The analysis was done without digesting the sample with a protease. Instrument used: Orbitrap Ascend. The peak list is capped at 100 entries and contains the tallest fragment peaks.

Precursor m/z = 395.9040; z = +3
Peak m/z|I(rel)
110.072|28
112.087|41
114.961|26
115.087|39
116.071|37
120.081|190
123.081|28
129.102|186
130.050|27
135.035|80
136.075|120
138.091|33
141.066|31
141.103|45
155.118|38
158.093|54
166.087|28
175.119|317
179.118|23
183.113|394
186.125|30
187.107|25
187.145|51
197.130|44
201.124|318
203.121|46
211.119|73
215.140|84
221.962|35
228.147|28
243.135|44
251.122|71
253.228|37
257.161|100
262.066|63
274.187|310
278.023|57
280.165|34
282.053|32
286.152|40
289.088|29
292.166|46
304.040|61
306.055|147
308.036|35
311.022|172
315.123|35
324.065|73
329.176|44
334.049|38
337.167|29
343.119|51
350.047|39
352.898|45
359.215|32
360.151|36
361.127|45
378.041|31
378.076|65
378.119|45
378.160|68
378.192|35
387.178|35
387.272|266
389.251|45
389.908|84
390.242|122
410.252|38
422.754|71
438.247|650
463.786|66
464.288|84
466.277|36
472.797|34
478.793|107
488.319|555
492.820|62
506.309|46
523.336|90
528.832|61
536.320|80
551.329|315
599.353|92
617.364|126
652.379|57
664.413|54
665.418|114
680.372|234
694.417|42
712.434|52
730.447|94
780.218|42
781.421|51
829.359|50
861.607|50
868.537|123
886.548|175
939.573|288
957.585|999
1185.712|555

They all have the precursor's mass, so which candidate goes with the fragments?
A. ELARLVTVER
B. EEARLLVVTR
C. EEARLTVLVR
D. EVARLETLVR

Pick D, EVARLETLVR.

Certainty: 99%
Peak annotations: 175.119 y1+, 274.187 y2+, 387.272 y3+, 488.319 y4+, 617.364 y5+, 730.447 y6+, 886.548 y7+, 957.585 y8+, 528.832 y9++, 158.093 y1-NH3+, 257.161 y2-NH3+, 599.353 y5-H2O+, 712.434 y6-H2O+, 868.537 y7-H2O+, 939.573 y8-H2O+, 438.247 b4-H2O+, 551.329 b5-H2O+, 680.372 b6-H2O+, 781.421 b7-H2O+, 201.124 a2+, 187.145 internal TL-CO, 197.130 internal TL-H2O, 215.140 internal TL, 228.147 internal AR, 243.135 internal LE, 112.087 immonium R-NH3